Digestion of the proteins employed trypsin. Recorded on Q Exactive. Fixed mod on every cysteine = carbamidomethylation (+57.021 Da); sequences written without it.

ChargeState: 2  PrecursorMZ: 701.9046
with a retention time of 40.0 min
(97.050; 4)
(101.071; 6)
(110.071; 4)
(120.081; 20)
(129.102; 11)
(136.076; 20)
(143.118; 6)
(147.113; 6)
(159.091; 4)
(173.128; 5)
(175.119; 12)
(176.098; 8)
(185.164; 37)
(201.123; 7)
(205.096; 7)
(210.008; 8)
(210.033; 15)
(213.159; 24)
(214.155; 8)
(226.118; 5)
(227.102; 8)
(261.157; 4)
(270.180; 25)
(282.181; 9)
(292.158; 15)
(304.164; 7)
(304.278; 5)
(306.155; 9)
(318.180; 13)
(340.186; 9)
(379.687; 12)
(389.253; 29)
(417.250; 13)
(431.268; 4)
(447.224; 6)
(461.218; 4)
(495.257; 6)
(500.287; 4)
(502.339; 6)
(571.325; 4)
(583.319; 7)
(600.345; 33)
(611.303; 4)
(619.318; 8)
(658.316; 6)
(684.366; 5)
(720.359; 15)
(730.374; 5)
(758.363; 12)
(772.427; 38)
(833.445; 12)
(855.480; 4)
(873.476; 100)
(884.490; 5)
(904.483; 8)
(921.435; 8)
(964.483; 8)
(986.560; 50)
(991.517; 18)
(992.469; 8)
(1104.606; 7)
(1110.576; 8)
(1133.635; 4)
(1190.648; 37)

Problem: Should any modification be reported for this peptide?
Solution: No, nothing to report.

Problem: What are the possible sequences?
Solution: LVGFITATPSQIR
Confidence: 99%

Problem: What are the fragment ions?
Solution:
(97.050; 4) unknown
(101.071; 6) imm Q
(110.071; 4) unknown
(120.081; 20) imm F
(129.102; 11) unknown
(136.076; 20) unknown
(143.118; 6) unknown
(147.113; 6) unknown
(159.091; 4) unknown
(173.128; 5) unknown
(175.119; 12) y1
(176.098; 8) unknown
(185.164; 37) a2
(201.123; 7) unknown
(205.096; 7) int GF
(210.008; 8) unknown
(210.033; 15) unknown
(213.159; 24) b2
(214.155; 8) unknown
(226.118; 5) unknown
(227.102; 8) unknown
(261.157; 4) int FI
(270.180; 25) b3
(282.181; 9) unknown
(292.158; 15) unknown
(304.164; 7) int VGF
(304.278; 5) unknown
(306.155; 9) unknown
(318.180; 13) int GFI
(340.186; 9) unknown
(379.687; 12) unknown
(389.253; 29) a4
(417.250; 13) b4
(431.268; 4) unknown
(447.224; 6) unknown
(461.218; 4) unknown
(495.257; 6) unknown
(500.287; 4) unknown
(502.339; 6) unknown
(571.325; 4) unknown
(583.319; 7) y5-NH3
(600.345; 33) y5
(611.303; 4) unknown
(619.318; 8) unknown
(658.316; 6) unknown
(684.366; 5) y6-NH3
(720.359; 15) unknown
(730.374; 5) unknown
(758.363; 12) unknown
(772.427; 38) y7
(833.445; 12) unknown
(855.480; 4) unknown
(873.476; 100) y8
(884.490; 5) unknown
(904.483; 8) unknown
(921.435; 8) unknown
(964.483; 8) unknown
(986.560; 50) y9
(991.517; 18) unknown
(992.469; 8) unknown
(1104.606; 7) unknown
(1110.576; 8) unknown
(1133.635; 4) y10
(1190.648; 37) y11
Probably mixed in: LSVLSAITSTQQR (2+, m/z 702.39): 201.12 b2; 619.32 y5; 720.36 y6; 833.45 y7; 904.48 y8; 991.52 y9